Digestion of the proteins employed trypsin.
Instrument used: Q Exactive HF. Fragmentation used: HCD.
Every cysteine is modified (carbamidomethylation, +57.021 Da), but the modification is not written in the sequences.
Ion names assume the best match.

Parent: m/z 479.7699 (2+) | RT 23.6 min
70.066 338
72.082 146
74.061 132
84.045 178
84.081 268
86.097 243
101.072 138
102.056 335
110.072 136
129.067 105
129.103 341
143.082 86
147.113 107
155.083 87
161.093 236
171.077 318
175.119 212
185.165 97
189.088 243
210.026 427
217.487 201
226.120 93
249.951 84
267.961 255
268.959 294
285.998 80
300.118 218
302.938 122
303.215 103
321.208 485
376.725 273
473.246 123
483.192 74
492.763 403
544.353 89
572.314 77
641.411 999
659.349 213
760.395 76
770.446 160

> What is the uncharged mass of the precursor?
Neutral mass: 957.525 Da; formula: (m/z − 1.00728) × 2.

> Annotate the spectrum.
175.119 -> y1 +R | 303.215 -> y2 +K | 544.353 -> y4 +QL | 641.411 -> y5 +P | 321.208 -> y5++ | 770.446 -> y6 +E | 189.088 -> b2 +TS | 376.725 -> y6-H2O++ | 171.077 -> b2-H2O | 300.118 -> b3-H2O | 74.061 -> a1 | 161.093 -> a2 | 226.120 -> int(PQ) | 70.066 -> immonium P | 84.045 -> immonium E-H2O | 84.081 -> immonium K-NH3 | 86.097 -> immonium L/I | 101.072 -> immonium Q | 102.056 -> immonium E

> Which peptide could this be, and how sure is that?
TSEPQLKR
Posterior probability: 99%

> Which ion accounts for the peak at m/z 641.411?
The m/z 641.411 peak is y5, meaning the last 5 residues (PQLKR), charge 1+.

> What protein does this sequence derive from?
Uncharacterized protein C11orf98 (C11orf98, E9PRG8), residues 97 to 104.